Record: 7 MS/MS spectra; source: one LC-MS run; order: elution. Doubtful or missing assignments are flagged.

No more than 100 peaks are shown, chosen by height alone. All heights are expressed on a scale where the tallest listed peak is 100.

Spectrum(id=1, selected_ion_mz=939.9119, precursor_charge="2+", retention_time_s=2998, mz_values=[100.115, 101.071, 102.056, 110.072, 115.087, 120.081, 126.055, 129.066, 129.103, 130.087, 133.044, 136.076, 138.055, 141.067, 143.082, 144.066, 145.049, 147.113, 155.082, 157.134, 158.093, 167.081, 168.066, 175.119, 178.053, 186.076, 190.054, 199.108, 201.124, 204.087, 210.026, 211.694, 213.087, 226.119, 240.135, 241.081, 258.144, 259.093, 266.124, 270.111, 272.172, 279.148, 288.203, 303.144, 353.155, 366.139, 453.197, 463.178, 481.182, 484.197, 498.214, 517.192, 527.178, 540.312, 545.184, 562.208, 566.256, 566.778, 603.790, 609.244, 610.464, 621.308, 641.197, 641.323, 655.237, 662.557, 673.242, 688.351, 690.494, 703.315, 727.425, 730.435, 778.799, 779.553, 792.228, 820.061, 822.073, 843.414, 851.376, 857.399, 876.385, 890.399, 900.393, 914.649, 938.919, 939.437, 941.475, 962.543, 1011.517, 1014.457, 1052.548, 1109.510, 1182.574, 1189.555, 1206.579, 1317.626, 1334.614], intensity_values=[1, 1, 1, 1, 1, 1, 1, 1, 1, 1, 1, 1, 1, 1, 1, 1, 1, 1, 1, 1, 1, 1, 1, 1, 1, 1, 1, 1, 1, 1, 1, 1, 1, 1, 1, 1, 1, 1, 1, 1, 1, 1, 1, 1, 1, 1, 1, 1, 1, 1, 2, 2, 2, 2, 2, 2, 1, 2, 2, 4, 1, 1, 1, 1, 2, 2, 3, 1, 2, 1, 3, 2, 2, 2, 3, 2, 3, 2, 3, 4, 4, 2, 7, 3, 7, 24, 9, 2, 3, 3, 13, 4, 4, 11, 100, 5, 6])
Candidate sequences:
1. (+42.01)-M(+15.99)MSHQPPTQTYSAGER (0.55)
2. (+42.01)-MM(+15.99)SHQPPTQTYSAGER (0.25)
3. another sequence or form (0.20)
Interpreted peaks for the first candidate: 101.071 (Q immonium); 102.056 (E immonium); 110.072 (H immonium); 129.066 (internal AG); 136.076 (Y immonium); 158.093 (y1-NH3); 175.119 (y1); 190.054 (b1); 199.108 (internal PT); 226.119 (internal QP); 266.124 (internal HQ); 353.155 (internal SHQ); 481.182 (b4-CH4SO); 484.197 (internal MSHQ); 517.192 (a4); 527.178 (b4-H2O); 545.184 (b4); 603.790 (y11++); 609.244 (b5-CH4SO); 655.237 (b5-H2O); 673.242 (b5); 1109.510 (y10); 1189.555 (y11-NH3); 1206.579 (y11); 1317.626 (y12-NH3); 1334.614 (y12)

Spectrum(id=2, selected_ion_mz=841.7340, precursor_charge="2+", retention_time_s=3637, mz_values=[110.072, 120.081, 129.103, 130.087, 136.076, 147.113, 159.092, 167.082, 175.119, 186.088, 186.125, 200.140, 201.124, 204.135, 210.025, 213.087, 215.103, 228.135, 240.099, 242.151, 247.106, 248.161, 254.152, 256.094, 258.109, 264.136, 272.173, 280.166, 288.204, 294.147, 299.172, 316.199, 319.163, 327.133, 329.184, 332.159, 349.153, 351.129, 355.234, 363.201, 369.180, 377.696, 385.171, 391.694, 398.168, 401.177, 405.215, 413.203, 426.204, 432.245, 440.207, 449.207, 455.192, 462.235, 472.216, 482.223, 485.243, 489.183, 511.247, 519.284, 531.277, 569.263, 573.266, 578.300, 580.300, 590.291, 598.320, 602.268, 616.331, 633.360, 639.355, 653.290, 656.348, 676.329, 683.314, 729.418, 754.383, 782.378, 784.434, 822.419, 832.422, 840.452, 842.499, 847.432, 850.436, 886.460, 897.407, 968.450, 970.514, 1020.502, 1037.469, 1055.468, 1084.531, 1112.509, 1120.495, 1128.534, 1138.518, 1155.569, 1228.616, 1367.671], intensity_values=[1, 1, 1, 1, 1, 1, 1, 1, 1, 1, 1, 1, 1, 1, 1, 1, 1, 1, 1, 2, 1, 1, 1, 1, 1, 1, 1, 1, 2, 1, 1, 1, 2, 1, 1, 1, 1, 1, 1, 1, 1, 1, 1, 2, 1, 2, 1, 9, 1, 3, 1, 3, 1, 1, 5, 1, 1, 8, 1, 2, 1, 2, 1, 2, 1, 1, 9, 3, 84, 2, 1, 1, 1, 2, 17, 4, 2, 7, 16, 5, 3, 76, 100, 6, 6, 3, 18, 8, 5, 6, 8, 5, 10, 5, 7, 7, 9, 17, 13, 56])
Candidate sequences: no peptide assigned
Part of the spectrum fits: REDAPNVDASTPDANWPRPGETK (3+, m/z 841.73): 147.113 (y1); 248.161 (y2); 401.177 (b3); 472.216 (b4); 531.277 (y5); 683.314 (b6); 782.378 (b7); 784.434 (y7); 897.407 (b8); 970.514 (y8); 1055.468 (b10); 1367.671 (y12)

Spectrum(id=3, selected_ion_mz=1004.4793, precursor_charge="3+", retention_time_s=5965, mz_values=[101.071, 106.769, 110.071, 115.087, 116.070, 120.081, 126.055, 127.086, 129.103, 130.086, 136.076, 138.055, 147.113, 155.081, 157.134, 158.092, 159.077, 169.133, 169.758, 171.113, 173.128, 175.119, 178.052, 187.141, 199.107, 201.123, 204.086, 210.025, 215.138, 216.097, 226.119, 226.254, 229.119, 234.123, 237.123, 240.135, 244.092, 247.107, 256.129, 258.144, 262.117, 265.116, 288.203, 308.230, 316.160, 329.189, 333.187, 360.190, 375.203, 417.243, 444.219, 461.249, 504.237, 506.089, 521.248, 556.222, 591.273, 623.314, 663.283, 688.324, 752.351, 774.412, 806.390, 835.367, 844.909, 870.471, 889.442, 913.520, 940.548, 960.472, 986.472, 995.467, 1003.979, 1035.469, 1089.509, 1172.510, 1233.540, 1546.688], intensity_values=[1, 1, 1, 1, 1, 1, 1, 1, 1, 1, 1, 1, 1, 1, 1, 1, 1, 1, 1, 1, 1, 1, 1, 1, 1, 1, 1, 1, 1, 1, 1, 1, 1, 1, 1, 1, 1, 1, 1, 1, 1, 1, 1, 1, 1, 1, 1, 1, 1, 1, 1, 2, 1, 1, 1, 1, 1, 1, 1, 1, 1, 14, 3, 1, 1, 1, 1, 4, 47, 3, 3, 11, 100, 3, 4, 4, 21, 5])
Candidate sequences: no peptide assigned

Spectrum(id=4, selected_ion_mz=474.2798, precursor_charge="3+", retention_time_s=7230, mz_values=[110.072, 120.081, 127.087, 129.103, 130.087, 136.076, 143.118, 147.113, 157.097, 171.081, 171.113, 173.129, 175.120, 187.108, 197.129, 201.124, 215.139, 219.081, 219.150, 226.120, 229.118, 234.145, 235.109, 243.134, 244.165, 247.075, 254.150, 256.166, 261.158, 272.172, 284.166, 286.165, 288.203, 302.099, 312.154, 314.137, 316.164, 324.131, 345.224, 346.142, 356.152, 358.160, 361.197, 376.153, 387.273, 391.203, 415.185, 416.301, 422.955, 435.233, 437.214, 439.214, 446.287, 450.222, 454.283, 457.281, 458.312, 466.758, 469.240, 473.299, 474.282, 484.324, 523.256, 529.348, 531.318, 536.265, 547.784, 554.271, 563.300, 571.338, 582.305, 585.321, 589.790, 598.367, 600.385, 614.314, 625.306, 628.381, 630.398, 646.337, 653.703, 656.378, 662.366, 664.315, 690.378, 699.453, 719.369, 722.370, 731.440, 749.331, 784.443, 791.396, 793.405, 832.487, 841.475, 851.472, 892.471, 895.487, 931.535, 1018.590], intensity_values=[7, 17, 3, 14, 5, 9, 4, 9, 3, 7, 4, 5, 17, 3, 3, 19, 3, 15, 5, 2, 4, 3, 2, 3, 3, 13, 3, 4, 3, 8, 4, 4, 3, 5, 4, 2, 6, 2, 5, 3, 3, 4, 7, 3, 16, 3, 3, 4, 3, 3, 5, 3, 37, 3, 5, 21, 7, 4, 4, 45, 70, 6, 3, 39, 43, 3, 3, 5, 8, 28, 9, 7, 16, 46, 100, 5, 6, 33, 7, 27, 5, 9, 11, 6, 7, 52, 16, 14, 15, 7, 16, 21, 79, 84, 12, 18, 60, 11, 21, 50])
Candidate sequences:
1. GVVFSVTTVDLKR (0.85)
2. another sequence or form (0.15)
Elemental formula: C64H109N17O19
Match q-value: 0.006
Interpreted peaks: 120.081 (F immonium); 129.103 (a2); 157.097 (b2); 175.120 (y1); 256.166 (b3); 416.301 (y3); 457.281 (y8-H2O++); 531.318 (y4); 630.398 (y5); 690.378 (b7); 731.440 (y6); 832.487 (y7); 1018.590 (y9)
Looks chimeric with: DMVAAIIGR (2+, m/z 473.26): 247.075 (b2); 345.224 (y3); 346.142 (b3); 529.348 (y5); 600.385 (y6); 699.453 (y7)

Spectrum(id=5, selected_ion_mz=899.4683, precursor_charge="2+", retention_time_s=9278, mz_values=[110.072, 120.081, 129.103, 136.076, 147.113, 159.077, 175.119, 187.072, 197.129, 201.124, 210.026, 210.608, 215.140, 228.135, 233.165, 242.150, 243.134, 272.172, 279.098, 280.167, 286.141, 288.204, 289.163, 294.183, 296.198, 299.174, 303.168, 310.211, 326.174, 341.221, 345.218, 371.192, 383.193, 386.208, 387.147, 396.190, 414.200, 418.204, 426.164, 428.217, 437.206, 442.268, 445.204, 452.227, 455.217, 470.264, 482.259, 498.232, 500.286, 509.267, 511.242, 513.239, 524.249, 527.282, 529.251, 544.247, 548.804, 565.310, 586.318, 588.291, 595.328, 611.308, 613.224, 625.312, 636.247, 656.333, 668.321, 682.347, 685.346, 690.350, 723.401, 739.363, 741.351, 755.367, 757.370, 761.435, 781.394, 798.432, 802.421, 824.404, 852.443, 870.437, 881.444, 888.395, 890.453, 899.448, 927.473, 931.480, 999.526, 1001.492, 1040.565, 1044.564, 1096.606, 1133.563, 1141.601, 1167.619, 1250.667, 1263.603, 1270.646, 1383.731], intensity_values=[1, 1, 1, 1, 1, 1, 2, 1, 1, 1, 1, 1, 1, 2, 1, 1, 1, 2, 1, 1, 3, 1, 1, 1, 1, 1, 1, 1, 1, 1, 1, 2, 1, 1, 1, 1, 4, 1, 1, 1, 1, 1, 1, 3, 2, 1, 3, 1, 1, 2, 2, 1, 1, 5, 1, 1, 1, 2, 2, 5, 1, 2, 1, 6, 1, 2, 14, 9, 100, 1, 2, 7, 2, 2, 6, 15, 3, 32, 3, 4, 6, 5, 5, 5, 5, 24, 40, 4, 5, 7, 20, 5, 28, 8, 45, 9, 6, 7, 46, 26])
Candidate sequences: unassigned
Part of the spectrum fits: DAVQLETLELPPGC(+57.02)VR (2+, m/z 898.97): 175.119 (y1); 187.072 (b2); 286.141 (b3); 414.200 (b4); 527.282 (b5); 588.291 (y5); 685.346 (y6); 757.370 (b7); 798.432 (y7); 927.473 (y8); 1141.601 (y10); 1270.646 (y11); 1383.731 (y12)

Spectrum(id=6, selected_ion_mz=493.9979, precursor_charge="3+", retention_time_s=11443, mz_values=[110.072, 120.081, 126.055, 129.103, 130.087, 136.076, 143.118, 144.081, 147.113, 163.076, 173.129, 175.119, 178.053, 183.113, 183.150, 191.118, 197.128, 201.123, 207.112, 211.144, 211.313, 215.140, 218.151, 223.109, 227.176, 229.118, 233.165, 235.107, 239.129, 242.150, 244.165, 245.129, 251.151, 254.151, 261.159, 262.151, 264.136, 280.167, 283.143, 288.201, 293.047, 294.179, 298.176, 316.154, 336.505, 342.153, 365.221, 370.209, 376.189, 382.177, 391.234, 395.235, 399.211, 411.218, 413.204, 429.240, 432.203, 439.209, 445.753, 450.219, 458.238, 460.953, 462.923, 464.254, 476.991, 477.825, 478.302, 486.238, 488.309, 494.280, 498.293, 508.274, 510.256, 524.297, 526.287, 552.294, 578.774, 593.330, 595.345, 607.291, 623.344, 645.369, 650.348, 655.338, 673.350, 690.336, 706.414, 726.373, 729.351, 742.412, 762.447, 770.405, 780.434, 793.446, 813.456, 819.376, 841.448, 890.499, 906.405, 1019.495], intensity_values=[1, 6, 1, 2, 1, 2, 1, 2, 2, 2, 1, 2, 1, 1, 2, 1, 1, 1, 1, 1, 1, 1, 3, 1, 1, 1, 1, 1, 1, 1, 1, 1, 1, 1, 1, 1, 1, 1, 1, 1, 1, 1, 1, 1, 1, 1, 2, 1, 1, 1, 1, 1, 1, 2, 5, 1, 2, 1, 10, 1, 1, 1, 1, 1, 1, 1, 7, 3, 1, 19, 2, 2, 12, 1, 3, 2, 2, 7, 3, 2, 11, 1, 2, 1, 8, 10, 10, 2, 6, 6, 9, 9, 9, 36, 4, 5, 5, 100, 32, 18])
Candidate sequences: none found
Part of the spectrum fits: LAFPSPFGHLSEGFSHSR (4+, m/z 494.00): 175.119 (y1); 262.151 (y2); 399.211 (y3); 690.336 (y6); 819.376 (y7); 906.405 (y8); 1019.495 (y9)

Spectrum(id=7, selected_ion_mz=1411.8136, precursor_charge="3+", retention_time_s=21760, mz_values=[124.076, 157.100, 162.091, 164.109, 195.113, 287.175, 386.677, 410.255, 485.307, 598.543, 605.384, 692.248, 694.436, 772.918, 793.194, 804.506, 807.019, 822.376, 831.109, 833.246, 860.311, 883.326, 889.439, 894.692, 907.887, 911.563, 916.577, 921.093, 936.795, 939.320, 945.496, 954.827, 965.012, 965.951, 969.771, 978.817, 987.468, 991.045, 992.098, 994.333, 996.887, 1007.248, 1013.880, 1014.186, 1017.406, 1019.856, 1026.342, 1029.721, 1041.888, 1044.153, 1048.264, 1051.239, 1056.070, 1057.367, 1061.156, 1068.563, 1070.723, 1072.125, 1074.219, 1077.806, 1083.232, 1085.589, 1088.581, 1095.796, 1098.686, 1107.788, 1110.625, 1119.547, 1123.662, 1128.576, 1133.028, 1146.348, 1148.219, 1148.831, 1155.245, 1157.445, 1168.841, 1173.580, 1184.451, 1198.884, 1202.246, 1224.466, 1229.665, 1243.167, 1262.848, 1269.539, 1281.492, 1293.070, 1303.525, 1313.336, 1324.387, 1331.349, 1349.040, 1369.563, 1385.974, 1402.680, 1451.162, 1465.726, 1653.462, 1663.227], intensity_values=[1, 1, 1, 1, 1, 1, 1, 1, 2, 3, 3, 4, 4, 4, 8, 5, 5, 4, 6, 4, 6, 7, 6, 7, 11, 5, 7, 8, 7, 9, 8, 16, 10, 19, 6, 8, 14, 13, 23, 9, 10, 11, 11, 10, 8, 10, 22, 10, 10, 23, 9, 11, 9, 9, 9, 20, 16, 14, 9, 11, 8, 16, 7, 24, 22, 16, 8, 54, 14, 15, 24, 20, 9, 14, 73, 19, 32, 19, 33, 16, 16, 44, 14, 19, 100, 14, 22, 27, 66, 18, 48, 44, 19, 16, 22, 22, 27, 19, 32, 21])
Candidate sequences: not identified

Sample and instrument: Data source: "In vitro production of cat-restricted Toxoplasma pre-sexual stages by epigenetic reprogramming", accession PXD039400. Organisms in this study: Homo sapiens and Toxoplasma gondii RH. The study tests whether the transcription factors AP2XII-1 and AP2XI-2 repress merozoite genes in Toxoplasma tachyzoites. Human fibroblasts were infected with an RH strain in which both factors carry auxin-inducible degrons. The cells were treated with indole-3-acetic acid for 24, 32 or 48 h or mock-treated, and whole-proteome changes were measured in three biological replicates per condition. Sample conditions: strain: RH AP2XII-1 mAID / AP2XI-2 mAID; material: infected human foreskin fibroblast cells; genotype: AP2XII-1 and AP2XI-2 conditional double knockdown (auxin-inducible degron); treatment: indole-3-acetic acid (AP2 depletion); time: 48 h; medium: DMEM with 10% fetal bovine serum. The sample was digested using trypsin. Instrument | Q Exactive HF.